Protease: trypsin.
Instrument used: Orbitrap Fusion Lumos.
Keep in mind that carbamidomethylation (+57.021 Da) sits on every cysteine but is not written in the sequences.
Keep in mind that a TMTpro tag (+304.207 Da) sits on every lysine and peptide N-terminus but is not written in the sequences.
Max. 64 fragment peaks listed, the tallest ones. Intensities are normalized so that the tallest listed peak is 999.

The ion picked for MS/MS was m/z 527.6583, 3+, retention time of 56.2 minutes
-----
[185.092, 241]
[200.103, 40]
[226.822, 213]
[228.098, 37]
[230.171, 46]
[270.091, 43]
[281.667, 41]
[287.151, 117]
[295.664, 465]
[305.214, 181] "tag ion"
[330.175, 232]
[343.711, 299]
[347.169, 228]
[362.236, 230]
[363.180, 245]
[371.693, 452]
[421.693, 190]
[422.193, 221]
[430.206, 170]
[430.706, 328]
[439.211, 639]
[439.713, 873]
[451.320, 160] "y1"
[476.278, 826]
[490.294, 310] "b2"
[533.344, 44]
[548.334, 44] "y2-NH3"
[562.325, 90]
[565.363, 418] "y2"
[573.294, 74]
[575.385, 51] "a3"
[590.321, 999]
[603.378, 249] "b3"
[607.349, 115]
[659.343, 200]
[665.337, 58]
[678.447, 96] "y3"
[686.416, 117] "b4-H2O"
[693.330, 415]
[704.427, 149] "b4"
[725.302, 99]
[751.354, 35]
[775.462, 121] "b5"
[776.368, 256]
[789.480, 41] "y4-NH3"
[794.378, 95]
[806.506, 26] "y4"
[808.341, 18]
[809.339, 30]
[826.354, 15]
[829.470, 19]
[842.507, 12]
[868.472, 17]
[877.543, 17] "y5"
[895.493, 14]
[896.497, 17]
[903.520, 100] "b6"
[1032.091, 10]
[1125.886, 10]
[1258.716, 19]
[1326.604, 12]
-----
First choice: ANLTAQINK (prob. 99%)
PTMs: only the fixed ones
Calculated monoisotopic mass: 1579.9543 Da
Precursor error: -0.8 ppm
Intensity explained: 19%
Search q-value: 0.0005
Neutral mass: 1579.953 Da